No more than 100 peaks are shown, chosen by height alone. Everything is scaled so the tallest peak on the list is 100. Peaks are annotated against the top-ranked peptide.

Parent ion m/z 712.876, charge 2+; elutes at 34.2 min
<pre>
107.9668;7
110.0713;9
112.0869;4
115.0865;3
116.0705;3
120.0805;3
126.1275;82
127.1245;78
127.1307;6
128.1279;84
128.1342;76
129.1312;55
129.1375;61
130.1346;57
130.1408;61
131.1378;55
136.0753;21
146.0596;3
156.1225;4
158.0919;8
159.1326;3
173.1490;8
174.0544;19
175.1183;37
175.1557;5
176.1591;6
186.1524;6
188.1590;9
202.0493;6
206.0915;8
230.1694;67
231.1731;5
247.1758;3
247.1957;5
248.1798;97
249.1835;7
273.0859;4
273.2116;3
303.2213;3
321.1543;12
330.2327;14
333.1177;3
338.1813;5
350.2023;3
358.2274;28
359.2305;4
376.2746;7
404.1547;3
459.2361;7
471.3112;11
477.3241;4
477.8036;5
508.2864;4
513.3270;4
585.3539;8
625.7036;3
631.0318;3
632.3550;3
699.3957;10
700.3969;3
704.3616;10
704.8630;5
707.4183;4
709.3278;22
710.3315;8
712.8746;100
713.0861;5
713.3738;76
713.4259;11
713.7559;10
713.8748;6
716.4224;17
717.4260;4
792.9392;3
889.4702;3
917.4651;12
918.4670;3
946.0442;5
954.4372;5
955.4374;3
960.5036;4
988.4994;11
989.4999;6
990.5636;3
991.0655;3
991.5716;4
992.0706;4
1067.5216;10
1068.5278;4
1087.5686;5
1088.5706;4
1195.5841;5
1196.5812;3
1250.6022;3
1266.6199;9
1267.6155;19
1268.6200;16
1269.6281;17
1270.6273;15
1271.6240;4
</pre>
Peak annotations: Imm-R-NH3 112.0869 | tag reporter 126.1275 | tag reporter 127.1245 | tag reporter 127.1307 | tag reporter 128.1279 | tag reporter 128.1342 | tag reporter 129.1312 | tag reporter 129.1375 | tag reporter 130.1346 | tag reporter 130.1408 | tag reporter 131.1378 | Imm-Y 136.0753 | y1-NH3 158.0919 | y1 175.1183 | intact tag 230.1694 | intact tag M+1 231.1731 | y2-NH3 321.1543 | a1 330.2327 | y2 338.1813 | b1 358.2274 | b1 M+1 359.2305 | int. NW(+31.99)A 404.1547 | b2 471.3112 | y4 508.2864 | b3 585.3539 | b4 699.3957 | b4 M+1 700.3969 | precursor-NH3++ 704.3616 | precursor-NH3++ M+1 704.8630 | y5-NH3 709.3278 | y5-NH3 M+1 710.3315 | precursor++ 712.8746 | precursor++ M+1 713.3738 | precursor++ M+2 713.8748 | a5 889.4702 | b5 917.4651 | b5 M+1 918.4670 | y7 954.4372 | y7 M+1 955.4374 | a6 960.5036 | b6 988.4994 | b6 M+1 989.4999 | y8 1067.5216 | y8 M+1 1068.5278 | b7 1087.5686 | b7 M+1 1088.5706
Match: (+229.16)-QLNNW(+31.99)AVYR (prob. 0.90)
Modifications: a TMT 6/10/11-plex tag on the N-terminus and dioxidation on W5
Theoretical neutral mass: 1423.7411 Da
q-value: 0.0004
Protein: Structural maintenance of chromosomes flexible hinge domain-containing protein 1 (Smchd1, Q6P5D8)
Location: 193-201
Protein's organism: Mus musculus
Order not fixed by the main ion series: none

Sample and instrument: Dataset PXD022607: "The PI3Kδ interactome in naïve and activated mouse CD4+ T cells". Taxonomy: Mus musculus. The sample: material: CD4+ T cell blasts; extract: streptavidin affinity purification; mixed: p110δ-AviTag vs control pull-down, unstimulated vs TCR-stimulated. Digestion of the proteins employed trypsin. Instrument and fragmentation method: Q Exactive Plus, HCD.